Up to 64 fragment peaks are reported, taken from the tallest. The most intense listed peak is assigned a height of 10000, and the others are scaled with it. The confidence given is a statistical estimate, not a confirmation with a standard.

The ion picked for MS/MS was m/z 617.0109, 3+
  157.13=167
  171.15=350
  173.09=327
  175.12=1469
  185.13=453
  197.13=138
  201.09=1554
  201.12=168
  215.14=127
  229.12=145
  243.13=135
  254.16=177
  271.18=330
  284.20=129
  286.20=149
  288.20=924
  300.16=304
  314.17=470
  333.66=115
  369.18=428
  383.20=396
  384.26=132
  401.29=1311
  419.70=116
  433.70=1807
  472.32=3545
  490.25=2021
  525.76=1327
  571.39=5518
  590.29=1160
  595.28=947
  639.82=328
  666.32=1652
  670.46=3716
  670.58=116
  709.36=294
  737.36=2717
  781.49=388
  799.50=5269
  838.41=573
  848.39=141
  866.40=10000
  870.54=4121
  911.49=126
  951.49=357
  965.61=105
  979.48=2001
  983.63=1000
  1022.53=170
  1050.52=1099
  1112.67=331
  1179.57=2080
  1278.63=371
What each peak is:
175.12 → y1 +R
288.20 → y2 +I
401.29 → y3 +L
472.32 → y4 +A
571.39 → y5 +V
286.20 → y5^2
670.46 → y6 +V
799.50 → y7 +E
870.54 → y8 +A
983.63 → y9 +L
1112.67 → y10 +E
254.16 → b2 +RP
383.20 → b3 +E
595.28 → b5 +PD
666.32 → b6 +A
333.66 → b6^2
737.36 → b7 +A
369.18 → b7^2
866.40 → b8 +E
433.70 → b8^2
979.48 → b9 +L
490.25 → b9^2
1050.52 → b10 +A
525.76 → b10^2
1179.57 → b11 +E
590.29 → b11^2
1278.63 → b12 +V
639.82 → b12^2
271.18 → y2-NH3
384.26 → y3-NH3
781.49 → y7-H2O
965.61 → y9-H2O
848.39 → b8-H2O
709.36 → a7
838.41 → a8
951.49 → a9
1022.53 → a10
157.13 → int(LA-CO)
173.09 → int(AE-CO)
185.13 → int(LA)
201.09 → int(AE)
201.12 → int(EV-CO)
215.14 → int(EL-CO)
229.12 → int(EV)
243.13 → int(EL)
284.20 → int(VAL)
300.16 → int(AEV)
314.17 → int(AEL)
Proposed peptide: RPEPDAAELAEVVALIR
Chance of being right: 99%
Elemental formula: C81H137N23O26
Error: +0.2 ppm
Matched intensity: 99%
Cleavages seen: 14 of 16
Protein: 3D-(3,5/4)-trihydroxycyclohexane-1,2-dione hydrolase (Pden_1675, A1B2M8)
Location: 209-225
Neutral mass: 1848.011 Da

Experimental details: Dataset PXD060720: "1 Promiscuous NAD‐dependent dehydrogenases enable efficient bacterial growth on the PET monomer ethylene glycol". Sample organism: Paracoccus denitrificans SD1. Recorded for this sample: material: cells. Proteins were subjected to digestion with trypsin. The mass spectrometer used was Orbitrap Exploris 480, with HCD as the fragmentation method.